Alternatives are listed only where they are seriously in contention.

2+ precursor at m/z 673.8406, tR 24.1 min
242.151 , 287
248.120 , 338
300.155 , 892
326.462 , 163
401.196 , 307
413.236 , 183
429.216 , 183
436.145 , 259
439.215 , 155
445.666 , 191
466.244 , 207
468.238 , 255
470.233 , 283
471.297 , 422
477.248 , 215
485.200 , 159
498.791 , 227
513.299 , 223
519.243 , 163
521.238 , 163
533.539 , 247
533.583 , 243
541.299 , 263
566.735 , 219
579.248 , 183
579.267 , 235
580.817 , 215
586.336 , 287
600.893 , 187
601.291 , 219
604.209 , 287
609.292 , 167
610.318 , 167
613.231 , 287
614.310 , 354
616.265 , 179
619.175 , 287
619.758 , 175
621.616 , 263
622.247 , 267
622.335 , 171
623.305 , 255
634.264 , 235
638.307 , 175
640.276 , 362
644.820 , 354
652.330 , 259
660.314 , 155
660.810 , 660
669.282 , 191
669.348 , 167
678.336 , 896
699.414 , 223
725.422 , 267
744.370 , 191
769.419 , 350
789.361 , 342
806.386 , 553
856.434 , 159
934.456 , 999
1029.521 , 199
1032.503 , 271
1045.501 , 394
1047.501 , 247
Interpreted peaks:
  678.336 y5
  806.386 y6 +Q
  934.456 y7 +Q
  580.817 y9^2+ +LL
  300.155 b2 +(+57.02)-EL
  413.236 b3 +L
  541.299 b4 +Q
  669.348 b5 +Q
  513.299 y4-H2O
  660.314 y5-H2O
  789.361 y6-NH3
  1029.521 y8-H2O
  652.330 b5-NH3
Top hit: (+57.02)-ELLQQM(+15.99)ERAR (prob. 0.65); E(+57.02)LLQQM(+15.99)ERAR (prob. 0.25)
Too few site-determining ions to place the modification firmly.
Protein: Myosin VIIA (Myo7a, A0A8I5ZWB0)
Observed mass: 1345.667 Da

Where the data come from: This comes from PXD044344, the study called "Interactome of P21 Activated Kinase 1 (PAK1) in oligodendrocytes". This sample is of Rattus norvegicus origin. RIPA lysates of primary rat oligodendrocytes (4 days in vitro); anti-PAK1 immunoprecipitation on protein A/G magnetic beads; short SDS-PAGE, in-gel trypsin digestion, C18 StageTips; nanoElute C18 (Aurora 25 cm) on timsTOF Pro, DDA-PASEF. The sample: material: primary oligodendrocyte culture cells; treatment: anti-PAK1 immunoprecipitation; time: 4 days in vitro; extract: PAK1 immunoprecipitate, in-gel trypsin digest. The protein sample was treated with trypsin for digestion. MS used: timsTOF Pro.